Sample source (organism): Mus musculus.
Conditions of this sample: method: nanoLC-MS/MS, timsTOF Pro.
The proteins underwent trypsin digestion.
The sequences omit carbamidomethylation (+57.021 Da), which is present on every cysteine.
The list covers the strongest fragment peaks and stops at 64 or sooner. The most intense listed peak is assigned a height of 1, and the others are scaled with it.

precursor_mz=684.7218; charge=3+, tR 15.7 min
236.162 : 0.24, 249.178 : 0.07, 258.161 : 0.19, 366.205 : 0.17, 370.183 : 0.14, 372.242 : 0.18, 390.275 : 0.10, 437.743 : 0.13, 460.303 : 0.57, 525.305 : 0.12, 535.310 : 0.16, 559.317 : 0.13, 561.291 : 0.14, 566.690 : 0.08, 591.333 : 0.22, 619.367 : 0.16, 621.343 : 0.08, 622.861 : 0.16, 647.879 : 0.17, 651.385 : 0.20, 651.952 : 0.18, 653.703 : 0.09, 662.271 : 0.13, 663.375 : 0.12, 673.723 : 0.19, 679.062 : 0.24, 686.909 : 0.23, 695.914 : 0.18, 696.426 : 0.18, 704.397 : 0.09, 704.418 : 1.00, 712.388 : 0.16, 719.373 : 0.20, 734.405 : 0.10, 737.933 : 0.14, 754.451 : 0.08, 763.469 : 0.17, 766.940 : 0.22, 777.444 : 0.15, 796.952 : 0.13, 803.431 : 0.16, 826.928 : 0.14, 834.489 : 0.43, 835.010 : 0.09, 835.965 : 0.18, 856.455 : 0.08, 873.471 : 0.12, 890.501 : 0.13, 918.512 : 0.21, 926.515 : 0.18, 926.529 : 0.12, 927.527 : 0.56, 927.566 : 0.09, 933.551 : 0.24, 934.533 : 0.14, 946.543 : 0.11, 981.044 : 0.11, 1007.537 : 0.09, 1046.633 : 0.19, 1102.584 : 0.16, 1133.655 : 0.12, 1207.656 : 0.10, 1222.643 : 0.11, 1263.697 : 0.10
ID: TVGQLYKESLTKLMATLR (confidence 0.99)
Chemical formula: C91H158N24O27S
Calculated monoisotopic mass: 2051.1449 Da
Bonds covered: 9 of 17
Source protein: Myosin-10 (Myh10, Q61879)
Location: 652-669
Species: Mus musculus
Precursor neutral mass: 2051.144 Da
What each peak is:
y5: 591.333
y6: 704.418
y8: 933.551
y9: 1046.633
y10: 1133.655
y12^2: 695.914
y13^2: 777.444
y16^2: 926.515
b14^2: 796.952
y11-18^2: 622.861
y12-18^2: 686.909
b10-17: 1102.584
precursor-17^3: 679.062